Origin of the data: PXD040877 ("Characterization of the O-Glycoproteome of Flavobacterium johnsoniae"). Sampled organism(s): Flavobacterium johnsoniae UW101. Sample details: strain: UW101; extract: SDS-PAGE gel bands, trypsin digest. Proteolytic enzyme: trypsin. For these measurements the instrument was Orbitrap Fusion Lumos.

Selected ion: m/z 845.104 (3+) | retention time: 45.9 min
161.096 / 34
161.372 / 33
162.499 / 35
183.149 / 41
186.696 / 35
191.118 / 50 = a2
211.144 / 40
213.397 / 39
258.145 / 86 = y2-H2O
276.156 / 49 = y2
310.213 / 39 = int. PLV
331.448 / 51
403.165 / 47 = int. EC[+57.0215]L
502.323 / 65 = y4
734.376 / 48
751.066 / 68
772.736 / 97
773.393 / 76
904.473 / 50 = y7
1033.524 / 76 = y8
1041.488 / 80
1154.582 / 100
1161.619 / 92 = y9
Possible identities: {"FAPPLVM[+15.9949]TEEQIKEC[+57.0215]LEIIEK": "probable, 90%"}
Formula: C113H185N25O36S2; Calculated monoisotopic mass: 2532.2856 Da; Protein's organism: Flavobacterium johnsoniae; Measured neutral mass: 2532.290 Da